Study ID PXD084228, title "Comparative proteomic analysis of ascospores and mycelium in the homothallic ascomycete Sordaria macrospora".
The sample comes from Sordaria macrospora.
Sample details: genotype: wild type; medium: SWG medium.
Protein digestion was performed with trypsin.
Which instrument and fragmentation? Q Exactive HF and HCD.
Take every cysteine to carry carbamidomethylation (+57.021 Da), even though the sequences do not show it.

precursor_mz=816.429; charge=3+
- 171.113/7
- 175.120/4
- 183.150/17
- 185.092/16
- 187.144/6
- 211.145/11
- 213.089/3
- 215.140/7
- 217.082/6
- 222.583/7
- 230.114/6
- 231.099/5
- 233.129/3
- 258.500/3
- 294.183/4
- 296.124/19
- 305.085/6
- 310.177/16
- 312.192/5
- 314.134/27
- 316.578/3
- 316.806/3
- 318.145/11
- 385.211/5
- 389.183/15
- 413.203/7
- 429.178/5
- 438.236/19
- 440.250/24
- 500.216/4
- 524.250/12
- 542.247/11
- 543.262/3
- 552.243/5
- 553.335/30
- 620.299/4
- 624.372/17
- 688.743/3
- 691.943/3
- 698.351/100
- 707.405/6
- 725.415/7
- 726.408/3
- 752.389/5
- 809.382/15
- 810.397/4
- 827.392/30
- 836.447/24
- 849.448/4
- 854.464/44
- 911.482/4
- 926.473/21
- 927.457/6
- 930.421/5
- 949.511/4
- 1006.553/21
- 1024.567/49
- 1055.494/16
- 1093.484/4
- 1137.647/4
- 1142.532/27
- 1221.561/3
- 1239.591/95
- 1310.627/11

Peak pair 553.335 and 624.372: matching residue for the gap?
Subtraction gives 71.037, which matches the residue mass of alanine (A) (71.037).

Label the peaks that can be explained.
{"y2 +YK": 310.177, "y4 +GA": 438.236, "y6 +PY": 698.351, "y7 +E": 827.392, "y8 +V": 926.473, "y9 +E": 1055.494, "y10 +S": 1142.532, "y11 +P": 1239.591, "y11²⁺": 620.299, "y12 +A": 1310.627, "b2 +PI": 211.145, "b3 +T": 312.192, "b4 +Q": 440.250, "b5 +I": 553.335, "b6 +A": 624.372, "b7 +T": 725.415, "b8 +E": 854.464, "b10 +IG": 1024.567, "b11 +L": 1137.647, "y7-H2O": 809.382, "b3-H2O": 294.183, "b7-H2O": 707.405, "b8-H2O": 836.447, "b10-H2O": 1006.553, "a2": 183.150, "int. IG": 171.113, "int. PS": 185.092, "int. IT-CO": 187.144, "int. TE-H2O": 213.089, "int. IT": 215.140, "int. SE": 217.082, "int. TQ": 230.114, "int. TE": 231.099, "int. PSE-H2O": 296.124, "int. PSE": 314.134, "int. PYG": 318.145, "int. PYGA": 389.183, "int. PSEV": 413.203, "int. PSEVE": 542.247, "int. PYGAY": 552.243}

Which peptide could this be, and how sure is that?
PITQIATEIGLAPSEVEPYGAYK
Confidence: confident, 99%

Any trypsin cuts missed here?
Missed cleavages: none.